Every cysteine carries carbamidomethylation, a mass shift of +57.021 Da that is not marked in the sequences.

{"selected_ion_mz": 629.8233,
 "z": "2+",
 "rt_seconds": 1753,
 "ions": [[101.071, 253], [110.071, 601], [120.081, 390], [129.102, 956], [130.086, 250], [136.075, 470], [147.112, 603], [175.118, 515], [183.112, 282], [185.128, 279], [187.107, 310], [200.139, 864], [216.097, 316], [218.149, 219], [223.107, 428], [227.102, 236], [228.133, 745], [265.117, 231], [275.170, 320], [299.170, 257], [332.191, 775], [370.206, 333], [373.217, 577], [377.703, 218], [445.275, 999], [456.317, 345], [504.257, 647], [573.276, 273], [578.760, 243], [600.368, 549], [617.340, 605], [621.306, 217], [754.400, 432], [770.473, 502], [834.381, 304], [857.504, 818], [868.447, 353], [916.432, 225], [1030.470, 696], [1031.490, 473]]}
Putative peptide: INYNHLMPTR
Estimated probability: 0.99
Close rivals: nothing close
Mods: none
Matched intensity: 36%
Bond coverage: 8 of 9
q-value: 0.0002
Precursor neutral mass: 1257.632 Da
Cleavage: one end was not made by the enzyme
Residues the ladder does not order: P8-T9
Annotated peaks: 110.07 immonium H, 136.08 immonium Y, 175.12 y1, 200.14 a2, 228.13 b2, 373.22 y3, 377.70 y6²⁺, 504.26 y4, 573.28 y9²⁺, 617.34 y5, 621.31 prec-NH3²⁺, 754.40 y6, 868.45 y7

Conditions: The sample is from Actinia fragacea. Sample details: extract: SDT buffer protein extract, trypsin digest. Enzymatic digestion was performed using trypsin. What were the spectra measured on? Q Exactive HF.